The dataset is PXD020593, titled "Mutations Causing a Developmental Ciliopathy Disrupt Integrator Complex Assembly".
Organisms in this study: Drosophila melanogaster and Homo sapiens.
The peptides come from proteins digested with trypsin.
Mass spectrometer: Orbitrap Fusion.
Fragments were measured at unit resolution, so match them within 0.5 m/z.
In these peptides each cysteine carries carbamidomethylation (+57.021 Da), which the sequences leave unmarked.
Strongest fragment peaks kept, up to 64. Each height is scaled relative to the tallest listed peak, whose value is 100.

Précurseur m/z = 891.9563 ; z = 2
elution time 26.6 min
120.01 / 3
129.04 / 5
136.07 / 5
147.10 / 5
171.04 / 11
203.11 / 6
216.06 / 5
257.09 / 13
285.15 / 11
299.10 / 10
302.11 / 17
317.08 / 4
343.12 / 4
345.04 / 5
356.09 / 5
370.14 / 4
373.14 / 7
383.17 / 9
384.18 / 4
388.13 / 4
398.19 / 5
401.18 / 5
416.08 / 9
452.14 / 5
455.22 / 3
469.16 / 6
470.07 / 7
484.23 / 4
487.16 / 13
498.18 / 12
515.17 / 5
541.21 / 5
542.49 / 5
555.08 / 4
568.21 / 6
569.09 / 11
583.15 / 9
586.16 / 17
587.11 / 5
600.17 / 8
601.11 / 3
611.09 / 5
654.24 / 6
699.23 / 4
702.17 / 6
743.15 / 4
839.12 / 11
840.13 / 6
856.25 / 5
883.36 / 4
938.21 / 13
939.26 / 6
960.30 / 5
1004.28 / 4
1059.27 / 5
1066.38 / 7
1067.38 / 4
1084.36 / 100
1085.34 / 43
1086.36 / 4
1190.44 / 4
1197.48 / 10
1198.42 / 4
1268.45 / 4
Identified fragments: [(147.10, "y1 +K"), (856.25, "y7"), (1084.36, "y9 +PM"), (1197.48, "y10 +I"), (171.04, "b2 +VA"), (302.11, "b3 +M"), (401.18, "b4 +V"), (515.17, "b5 +N"), (586.16, "b6 +A"), (699.23, "b7 +I"), (129.04, "y1-18"), (1066.38, "y9-18"), (568.21, "b6-18"), (569.09, "b6-17"), (373.14, "a4"), (487.16, "a5"), (383.17, "y3 or b4-18"), (498.18, "y4 or b5-17"), (587.11, "b6 M+1"), (1085.34, "y9 M+1"), (1198.42, "y10 M+1")]
Peptide: VAMVNAIPMNMLDHVK
ID confidence: near certain, 99%
Theoretical neutral mass: 1781.8991 Da
Error: -0.6 ppm
Matched intensity: 55%
From protein: FACT complex subunit spt16 (dre4, Q8IRG6)
Protein's organism: Drosophila melanogaster
Precursor neutral mass: 1781.898 Da